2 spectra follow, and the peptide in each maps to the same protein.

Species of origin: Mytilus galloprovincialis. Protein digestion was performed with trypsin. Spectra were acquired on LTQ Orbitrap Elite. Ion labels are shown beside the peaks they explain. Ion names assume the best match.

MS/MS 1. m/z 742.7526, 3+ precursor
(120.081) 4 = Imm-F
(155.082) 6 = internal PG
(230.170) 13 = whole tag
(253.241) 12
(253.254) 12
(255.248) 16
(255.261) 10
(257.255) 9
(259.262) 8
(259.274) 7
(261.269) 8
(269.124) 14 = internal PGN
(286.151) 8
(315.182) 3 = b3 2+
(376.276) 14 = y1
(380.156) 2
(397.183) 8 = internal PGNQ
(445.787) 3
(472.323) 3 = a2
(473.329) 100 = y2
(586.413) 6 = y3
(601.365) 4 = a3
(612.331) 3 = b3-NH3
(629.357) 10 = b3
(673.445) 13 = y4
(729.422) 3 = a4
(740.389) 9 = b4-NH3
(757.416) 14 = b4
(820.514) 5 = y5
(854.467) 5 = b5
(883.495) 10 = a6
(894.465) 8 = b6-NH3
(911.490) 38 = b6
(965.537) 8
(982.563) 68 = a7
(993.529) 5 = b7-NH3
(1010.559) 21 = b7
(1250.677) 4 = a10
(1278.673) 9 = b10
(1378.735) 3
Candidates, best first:
  (+229.16)-RNEQPGVPGNQFSIPK(+229.16) (high)

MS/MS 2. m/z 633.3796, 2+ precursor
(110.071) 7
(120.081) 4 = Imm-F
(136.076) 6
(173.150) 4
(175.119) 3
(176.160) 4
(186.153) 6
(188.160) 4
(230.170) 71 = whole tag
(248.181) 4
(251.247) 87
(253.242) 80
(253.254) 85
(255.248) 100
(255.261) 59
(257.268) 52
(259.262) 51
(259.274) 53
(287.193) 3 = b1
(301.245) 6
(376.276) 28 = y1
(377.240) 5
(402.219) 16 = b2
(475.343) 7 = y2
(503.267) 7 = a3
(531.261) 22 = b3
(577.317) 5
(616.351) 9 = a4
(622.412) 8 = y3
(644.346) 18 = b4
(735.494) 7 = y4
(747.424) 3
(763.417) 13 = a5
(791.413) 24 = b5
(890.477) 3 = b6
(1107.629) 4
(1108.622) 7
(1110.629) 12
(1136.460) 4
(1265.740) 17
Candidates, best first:
  (+229.16)-GDELFVK(+229.16) (high)

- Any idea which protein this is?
  TNF ligand-like 2 (MGAL_10B025529, A0A0C5PT97).

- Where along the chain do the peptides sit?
  RNEQPGVPGNQFSIPK (194-209), GDELFVK (314-320).

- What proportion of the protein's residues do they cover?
  Together they cover 23 out of 345 residues (7%).